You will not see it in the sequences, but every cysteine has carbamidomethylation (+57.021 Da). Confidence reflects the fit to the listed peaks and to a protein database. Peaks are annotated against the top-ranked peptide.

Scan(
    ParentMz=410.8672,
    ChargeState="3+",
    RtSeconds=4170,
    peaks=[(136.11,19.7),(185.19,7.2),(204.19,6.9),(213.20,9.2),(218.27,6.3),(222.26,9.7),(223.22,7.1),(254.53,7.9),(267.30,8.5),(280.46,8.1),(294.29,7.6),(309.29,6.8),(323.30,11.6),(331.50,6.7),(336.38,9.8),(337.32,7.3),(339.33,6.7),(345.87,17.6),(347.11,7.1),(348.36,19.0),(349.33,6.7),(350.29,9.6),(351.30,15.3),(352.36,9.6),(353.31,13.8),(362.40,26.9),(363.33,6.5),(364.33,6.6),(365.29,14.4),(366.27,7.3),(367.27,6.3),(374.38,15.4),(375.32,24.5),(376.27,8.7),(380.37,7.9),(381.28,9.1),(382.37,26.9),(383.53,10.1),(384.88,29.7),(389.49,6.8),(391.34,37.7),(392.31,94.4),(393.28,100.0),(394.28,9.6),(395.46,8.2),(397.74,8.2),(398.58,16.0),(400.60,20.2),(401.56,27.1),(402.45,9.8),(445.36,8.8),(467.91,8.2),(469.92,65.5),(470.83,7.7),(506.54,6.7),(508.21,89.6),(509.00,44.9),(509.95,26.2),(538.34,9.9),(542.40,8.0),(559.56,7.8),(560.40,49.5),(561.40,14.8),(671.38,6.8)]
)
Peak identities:
393.28,y3
508.21,y4
671.38,y5
336.38,y5^2+
384.88,y6^2+
559.56,y9^2+
213.20,b2
560.40,b5
362.40,b6^2+
445.36,b4-H2O
542.40,b5-H2O
185.19,a2
136.11,imm Y
394.28,y3 isotope
561.40,b5 isotope
Candidate: LVSYPYDM[Oxidation]AR (confident, 99%)
Modified residues: oxidation on M8 | Calculated monoisotopic mass: 1229.5751 Da | Error: +3.8 ppm | Species: Homo sapiens | Precursor neutral mass: 1229.580 Da | Residues whose order the peaks leave open: S3-Y4, M8-R10

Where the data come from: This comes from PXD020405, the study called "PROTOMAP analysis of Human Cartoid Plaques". Species of origin: Homo sapiens. Digestion: trypsin. Ions fragmented via CID. Fragment masses are of low resolution, good to about 0.5 m/z.